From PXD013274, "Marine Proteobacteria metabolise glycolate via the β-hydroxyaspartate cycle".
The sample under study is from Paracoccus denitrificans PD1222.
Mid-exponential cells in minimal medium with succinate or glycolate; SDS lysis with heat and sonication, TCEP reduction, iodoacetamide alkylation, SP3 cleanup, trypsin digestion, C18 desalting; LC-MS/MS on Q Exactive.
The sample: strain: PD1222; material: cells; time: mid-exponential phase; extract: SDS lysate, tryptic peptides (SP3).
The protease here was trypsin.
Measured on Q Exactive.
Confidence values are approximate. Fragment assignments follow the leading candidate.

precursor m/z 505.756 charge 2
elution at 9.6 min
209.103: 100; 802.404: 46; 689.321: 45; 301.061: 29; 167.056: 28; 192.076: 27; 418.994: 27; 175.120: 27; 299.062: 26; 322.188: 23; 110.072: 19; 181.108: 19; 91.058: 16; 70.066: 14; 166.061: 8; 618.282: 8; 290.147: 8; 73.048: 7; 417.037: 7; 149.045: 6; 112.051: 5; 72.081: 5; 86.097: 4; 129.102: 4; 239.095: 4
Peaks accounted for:
y(1) +R	175.120
y(2) +D	290.147
y(6)	618.282
y(7) +A	689.321
y(8) +L	802.404
b(2) +AH	209.103
b(3) +L	322.188
a(2)	181.108
imm(L/I)	86.097
imm(H)	110.072
Best match: AHLAAGAEDR
Confidence: confident, 99%
Other contenders: nothing close
Modifications: none; Theoretical neutral mass: 1009.4941 Da; Cleavages seen: 5 of 9; Taxon: Paracoccus denitrificans; Precursor neutral mass: 1009.497 Da